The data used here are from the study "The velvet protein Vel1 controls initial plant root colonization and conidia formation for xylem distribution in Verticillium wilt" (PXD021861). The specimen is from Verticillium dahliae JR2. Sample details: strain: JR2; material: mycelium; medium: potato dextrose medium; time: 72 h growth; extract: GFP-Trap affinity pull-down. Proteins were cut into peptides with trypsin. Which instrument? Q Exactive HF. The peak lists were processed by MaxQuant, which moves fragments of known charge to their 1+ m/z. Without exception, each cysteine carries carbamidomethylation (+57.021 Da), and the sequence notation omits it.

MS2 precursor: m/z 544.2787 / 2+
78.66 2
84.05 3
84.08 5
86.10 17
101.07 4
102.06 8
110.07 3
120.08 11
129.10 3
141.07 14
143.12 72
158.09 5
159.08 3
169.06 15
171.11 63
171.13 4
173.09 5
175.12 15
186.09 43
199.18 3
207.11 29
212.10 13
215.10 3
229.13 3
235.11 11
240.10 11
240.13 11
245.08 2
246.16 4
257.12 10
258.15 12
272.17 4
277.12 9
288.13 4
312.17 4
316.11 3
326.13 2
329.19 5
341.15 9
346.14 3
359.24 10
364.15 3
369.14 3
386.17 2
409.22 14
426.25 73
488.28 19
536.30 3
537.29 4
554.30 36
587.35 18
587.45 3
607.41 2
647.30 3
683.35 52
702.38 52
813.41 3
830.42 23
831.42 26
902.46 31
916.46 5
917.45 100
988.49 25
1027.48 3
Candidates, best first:
#1 VASFEQPGPR 99%
Modifications: none | Precursor mass error: -2.7 ppm | Intensity explained: 64% | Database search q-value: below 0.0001 | Protein: Single-stranded DNA-binding protein (BJF96_g4589, A0A2J8DKV1) | Position in protein: 73-82 | Order not fixed by the main ion series: none
Labelled peaks: y1 (175.12); y2 (272.17); y3 (329.19); y4 (426.25); y5 (554.30); y6 (683.35); y7 (830.42); y8 (917.45); y9 (988.49); b2 (171.11); b3 (258.15); y1-NH3 (158.09); y3-NH3 (312.17); y4-NH3 (409.22); b3-H2O (240.13); a2 (143.12); AS-H2O internal (141.07); AS internal (159.08); SF-CO internal (207.11); SF internal (235.11); FE internal (277.12); SFE-H2O internal (346.14); SFE internal (364.15); E-H2O immonium (84.05); Q immonium (101.07); E immonium (102.06); F immonium (120.08)